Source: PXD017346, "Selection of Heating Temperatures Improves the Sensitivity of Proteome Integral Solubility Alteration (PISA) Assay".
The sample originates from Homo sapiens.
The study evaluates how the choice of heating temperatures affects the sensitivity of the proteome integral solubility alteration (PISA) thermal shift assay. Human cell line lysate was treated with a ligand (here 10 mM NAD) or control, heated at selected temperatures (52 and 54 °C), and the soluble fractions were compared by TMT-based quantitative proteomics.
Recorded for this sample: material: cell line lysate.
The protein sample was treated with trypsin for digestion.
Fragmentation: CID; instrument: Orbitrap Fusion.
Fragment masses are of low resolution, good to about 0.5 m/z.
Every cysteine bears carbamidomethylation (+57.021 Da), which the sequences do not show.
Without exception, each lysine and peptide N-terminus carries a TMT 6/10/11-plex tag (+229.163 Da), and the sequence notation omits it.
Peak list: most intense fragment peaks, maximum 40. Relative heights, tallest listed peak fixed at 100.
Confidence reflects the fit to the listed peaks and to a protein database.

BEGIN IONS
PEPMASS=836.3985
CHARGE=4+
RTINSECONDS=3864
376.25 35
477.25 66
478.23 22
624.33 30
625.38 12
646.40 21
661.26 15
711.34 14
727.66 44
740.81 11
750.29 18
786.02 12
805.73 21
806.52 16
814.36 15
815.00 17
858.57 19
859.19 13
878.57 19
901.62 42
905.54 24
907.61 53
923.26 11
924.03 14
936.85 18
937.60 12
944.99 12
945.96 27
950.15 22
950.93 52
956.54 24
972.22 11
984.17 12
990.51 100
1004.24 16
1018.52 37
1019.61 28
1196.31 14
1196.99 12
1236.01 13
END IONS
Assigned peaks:
- 376.25: y1
- 477.25: y2
- 478.23: y2 iso1
- 624.33: y3
- 625.38: y3 iso1
- 711.34: y4
- 814.36: y12++
- 858.57: b13++
- 905.54: b6
- 923.26: b14++
- 990.51: a7
- 1018.52: b7
- 1019.61: b7 iso1
Candidate sequences:
* FAENDVIGCFADFECGNDVELSFTK - 0.90
Mods: only the fixed ones
Molecular formula: C142[13C]8H222N32[15N]2O48S2
Calculated mass: 3341.5626 Da
Error: +0.7 ppm
Intensity explained: 42%
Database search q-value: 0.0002
Protein: Heterogeneous nuclear ribonucleoprotein U-like protein 1 (HNRNPUL1, Q9BUJ2)
Location: 323-347